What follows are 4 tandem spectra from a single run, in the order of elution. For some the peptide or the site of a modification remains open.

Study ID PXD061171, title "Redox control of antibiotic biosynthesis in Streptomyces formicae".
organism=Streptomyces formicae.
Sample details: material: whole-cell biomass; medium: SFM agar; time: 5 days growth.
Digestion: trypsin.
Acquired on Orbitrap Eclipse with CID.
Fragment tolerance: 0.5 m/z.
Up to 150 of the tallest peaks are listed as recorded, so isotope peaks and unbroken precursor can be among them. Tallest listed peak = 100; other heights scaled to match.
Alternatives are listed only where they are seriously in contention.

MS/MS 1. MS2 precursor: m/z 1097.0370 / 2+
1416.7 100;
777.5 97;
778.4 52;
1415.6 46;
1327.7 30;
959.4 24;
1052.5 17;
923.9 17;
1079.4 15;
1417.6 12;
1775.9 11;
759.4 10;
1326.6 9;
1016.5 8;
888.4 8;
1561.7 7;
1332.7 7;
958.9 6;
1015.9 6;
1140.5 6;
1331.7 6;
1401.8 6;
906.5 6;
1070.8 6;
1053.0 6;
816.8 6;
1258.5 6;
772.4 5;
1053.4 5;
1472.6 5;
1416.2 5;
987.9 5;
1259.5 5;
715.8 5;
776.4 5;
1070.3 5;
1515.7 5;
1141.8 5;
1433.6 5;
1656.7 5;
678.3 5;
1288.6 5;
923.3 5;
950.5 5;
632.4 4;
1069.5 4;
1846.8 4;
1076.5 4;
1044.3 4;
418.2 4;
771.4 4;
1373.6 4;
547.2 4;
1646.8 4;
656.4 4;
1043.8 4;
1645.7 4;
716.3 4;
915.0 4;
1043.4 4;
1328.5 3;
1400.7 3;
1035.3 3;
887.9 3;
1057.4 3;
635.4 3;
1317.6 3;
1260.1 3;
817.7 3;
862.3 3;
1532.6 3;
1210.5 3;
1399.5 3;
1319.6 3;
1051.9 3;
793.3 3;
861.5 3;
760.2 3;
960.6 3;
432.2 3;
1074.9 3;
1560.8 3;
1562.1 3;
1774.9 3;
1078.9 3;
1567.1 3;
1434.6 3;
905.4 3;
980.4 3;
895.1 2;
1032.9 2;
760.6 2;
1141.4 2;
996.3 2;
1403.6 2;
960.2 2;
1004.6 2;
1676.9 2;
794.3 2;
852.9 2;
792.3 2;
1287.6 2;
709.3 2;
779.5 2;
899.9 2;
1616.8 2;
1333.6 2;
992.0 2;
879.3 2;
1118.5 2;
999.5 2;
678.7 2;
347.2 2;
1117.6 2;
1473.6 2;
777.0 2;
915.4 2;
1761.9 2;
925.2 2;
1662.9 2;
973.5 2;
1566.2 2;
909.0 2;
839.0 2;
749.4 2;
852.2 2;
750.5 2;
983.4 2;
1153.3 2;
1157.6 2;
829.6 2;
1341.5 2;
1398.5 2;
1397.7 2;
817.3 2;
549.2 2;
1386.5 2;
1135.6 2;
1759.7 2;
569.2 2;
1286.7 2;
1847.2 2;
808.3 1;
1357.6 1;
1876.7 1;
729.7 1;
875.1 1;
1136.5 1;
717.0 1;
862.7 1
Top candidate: unknown

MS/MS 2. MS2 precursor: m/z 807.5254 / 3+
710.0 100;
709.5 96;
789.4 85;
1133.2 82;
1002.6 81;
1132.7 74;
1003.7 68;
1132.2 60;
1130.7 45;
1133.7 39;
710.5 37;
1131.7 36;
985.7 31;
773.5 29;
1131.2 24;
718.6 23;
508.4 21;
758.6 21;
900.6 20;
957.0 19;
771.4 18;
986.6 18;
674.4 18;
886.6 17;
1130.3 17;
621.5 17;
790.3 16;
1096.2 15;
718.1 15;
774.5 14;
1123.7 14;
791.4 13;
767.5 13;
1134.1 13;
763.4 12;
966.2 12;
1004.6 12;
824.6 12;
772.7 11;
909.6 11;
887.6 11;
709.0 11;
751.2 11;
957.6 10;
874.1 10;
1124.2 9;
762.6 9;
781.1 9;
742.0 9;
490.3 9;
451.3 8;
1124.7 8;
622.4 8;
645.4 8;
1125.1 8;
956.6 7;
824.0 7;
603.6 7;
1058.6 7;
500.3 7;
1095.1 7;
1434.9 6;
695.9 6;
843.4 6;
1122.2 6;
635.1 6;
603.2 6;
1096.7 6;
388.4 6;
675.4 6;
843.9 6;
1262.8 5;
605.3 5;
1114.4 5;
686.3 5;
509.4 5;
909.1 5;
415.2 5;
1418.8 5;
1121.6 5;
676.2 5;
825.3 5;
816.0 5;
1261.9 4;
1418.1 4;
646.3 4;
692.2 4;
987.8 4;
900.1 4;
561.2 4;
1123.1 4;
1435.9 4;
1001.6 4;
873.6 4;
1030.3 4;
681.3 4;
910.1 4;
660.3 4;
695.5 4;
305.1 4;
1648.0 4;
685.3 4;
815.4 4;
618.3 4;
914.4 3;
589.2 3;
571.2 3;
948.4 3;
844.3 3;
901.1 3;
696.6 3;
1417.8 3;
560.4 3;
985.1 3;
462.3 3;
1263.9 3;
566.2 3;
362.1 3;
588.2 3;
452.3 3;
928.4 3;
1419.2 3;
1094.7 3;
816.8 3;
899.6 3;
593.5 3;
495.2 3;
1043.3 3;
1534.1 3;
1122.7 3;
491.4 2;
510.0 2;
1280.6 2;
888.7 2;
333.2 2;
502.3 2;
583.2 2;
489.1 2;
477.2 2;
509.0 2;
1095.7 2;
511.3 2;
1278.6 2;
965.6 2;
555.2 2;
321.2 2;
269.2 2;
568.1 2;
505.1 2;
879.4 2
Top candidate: unidentified

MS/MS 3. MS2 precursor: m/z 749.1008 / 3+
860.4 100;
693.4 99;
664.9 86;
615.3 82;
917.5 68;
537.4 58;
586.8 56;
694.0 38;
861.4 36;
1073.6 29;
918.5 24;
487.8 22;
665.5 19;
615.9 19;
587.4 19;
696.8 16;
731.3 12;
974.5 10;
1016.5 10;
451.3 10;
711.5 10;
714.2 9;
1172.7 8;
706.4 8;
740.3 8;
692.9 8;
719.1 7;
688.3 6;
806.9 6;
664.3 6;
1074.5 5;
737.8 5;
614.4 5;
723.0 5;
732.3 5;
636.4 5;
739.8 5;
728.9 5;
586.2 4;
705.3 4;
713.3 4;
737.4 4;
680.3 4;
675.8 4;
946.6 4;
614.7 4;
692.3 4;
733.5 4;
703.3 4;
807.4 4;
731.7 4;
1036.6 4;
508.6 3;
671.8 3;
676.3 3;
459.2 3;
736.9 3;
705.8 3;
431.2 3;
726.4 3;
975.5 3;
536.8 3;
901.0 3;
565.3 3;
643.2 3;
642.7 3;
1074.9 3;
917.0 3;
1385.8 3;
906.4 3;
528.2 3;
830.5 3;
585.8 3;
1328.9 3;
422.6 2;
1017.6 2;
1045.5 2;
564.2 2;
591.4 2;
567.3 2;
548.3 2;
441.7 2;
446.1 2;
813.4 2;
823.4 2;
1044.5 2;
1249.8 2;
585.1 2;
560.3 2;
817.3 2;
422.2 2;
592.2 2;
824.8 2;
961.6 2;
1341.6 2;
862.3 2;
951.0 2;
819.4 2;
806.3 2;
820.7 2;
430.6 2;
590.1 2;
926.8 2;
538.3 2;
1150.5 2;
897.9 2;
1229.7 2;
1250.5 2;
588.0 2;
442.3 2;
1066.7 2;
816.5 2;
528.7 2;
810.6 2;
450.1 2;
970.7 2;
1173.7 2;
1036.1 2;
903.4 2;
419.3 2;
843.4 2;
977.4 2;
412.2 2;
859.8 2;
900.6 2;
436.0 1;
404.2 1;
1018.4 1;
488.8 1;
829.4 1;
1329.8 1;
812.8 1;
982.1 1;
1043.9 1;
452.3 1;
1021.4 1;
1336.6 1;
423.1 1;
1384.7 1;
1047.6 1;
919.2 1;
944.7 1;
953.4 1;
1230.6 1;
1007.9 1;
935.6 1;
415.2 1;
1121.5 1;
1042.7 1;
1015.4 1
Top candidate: [TMTpro]-LDAVTGIVVGVGPGPYTGLR (likely, 70%) or [TMTpro]-LGAVTDLVVGVGPGPYTGLR (unlikely, 20%)
More than one peptide fits the precursor and some of the fragments.
Fragment annotation for the leading candidate:
860.4	y8+
664.9	b11++
615.3	b10++
917.5	y9+
537.4	y11++
586.8	y12++
1073.6	y11+ or b8+
918.5	y9+ iso1
487.8	b7++
974.5	b7+
1016.5	y10+
1172.7	y12+ or b9+
706.4	y6+
692.9	y14++
636.4	y13++
703.3	b4+
975.5	b7+ iso1
1385.8	b12+
1328.9	b11+
1017.6	y10+ iso1
591.4	y5-H2O+
1329.8	b11+ iso1

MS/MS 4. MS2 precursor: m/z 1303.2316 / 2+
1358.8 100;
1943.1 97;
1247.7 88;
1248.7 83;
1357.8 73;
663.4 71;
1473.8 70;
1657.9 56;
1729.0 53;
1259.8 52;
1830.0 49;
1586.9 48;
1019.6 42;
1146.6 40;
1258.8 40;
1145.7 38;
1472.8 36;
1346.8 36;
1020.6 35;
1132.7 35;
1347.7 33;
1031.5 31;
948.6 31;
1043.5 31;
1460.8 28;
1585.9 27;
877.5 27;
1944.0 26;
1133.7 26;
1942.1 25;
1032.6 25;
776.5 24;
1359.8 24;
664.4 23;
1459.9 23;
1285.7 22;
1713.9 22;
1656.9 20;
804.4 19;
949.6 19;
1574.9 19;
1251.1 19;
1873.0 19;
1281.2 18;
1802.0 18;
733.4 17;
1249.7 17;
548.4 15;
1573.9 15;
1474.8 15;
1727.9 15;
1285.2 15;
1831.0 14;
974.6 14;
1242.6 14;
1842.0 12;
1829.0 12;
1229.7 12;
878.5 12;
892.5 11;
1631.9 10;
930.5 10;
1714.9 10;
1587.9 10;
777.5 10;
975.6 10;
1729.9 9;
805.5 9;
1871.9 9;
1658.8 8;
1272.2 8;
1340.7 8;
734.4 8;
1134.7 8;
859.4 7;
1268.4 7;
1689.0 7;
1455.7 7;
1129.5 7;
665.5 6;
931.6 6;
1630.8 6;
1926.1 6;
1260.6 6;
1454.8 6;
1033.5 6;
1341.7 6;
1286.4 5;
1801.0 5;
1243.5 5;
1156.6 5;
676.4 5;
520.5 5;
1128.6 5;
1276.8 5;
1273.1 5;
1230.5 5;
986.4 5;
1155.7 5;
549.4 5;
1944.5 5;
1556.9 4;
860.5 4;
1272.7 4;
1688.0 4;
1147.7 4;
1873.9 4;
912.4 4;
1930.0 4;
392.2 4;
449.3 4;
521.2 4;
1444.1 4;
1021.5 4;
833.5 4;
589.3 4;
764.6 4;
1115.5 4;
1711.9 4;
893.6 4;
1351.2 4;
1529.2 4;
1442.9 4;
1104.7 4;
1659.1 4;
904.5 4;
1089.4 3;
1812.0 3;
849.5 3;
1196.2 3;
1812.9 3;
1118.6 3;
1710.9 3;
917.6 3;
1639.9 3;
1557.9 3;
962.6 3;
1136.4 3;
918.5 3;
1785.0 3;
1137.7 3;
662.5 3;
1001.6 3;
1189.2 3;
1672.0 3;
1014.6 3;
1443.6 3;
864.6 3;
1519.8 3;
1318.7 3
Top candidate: unidentified